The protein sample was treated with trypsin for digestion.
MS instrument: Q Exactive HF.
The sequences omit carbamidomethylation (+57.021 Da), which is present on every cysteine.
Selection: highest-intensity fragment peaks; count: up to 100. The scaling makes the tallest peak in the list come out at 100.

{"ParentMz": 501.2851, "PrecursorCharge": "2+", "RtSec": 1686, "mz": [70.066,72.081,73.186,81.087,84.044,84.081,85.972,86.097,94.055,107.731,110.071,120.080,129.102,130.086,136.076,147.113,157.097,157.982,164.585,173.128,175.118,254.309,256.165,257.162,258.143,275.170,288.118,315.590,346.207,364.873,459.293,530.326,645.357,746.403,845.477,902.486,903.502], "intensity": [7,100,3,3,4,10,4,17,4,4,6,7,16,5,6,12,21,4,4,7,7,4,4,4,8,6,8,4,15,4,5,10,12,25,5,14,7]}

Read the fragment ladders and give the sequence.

The 2+ precursor ion, m/z 501.2851, has neutral mass 1000.556 Da.

y ions in order from the C-terminus, measured from water plus a proton (19.018):
y1 147.113: +128.095 = K
y2 275.170: +128.057 = Q
y3 346.207: +71.037 = A
y4 459.293: +113.086 = L/I
y5 530.326: +71.033 = A
y6 645.357: +115.031 = D
y7 746.403: +101.046 = T
y8 845.477: +99.074 = V
y9 902.486: +57.009 = G
From: last y ion; to: whole peptide (MH+); difference: 99.08 = V

b series, read from the N-terminus, starting from a proton (1.007):
b? 157.097: +156.090 = a gap (could be R, or G + V, in either order)
b? 256.165: +99.068 = V

The matching sequence is VGVTDAIAQK, which has a calculated mass of 1000.555 Da. The masses do not tell L from I, so that choice is not read from the ladders.

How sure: 0.99
Peak identities: V immonium = 72.08, Q-NH3 immonium = 84.04, K-NH3 immonium = 84.08, L/I immonium = 86.10, a2 = 129.10, y1-NH3 = 130.09, y1 = 147.11, b2 = 157.10, b3 = 256.17, y2-H2O = 257.16, y2-NH3 = 258.14, y2 = 275.17, int(TDA) = 288.12, y3 = 346.21, y4 = 459.29, y5 = 530.33, y6 = 645.36, y7 = 746.40, y8 = 845.48, y9 = 902.49